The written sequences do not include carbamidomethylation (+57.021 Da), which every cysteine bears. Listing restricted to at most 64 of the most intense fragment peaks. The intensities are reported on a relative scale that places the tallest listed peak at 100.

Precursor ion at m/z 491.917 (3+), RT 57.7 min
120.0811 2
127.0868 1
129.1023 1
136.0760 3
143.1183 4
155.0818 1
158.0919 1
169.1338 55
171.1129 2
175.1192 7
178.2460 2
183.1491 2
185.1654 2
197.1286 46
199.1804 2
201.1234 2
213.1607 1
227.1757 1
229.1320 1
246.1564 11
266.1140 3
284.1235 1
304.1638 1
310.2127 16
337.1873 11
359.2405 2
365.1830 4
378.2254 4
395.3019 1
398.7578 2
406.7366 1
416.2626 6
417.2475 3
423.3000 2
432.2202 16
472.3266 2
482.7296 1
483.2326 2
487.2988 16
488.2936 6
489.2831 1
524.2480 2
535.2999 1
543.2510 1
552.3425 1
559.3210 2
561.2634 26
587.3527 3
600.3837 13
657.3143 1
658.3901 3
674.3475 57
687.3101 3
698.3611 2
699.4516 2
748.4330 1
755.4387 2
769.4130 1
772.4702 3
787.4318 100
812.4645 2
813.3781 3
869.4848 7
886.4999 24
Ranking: {"TDGHLYIDAALER": "99%"}
Mods: none; Chemical formula: C64H100N18O22; Explained intensity: 35%; Backbone bonds with an ion: 7 of 12; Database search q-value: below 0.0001; Order not fixed by the main ion series: T1-L5
What each peak is: y7 787.43, y6 674.35, y1 175.12, y3 417.25, imm. Y 136.08, b6 687.31, y5 559.32, b5 524.25, y2 304.16, y1-NH3 158.09

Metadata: The origin of the sample is Moorella thermoacetica ATCC 39073. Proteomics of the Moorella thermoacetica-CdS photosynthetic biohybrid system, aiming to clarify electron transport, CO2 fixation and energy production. The sample: strain: ATCC 39073. Enzyme used for proteolysis: trypsin. The spectra come from Orbitrap Fusion Lumos, and fragmentation was by HCD.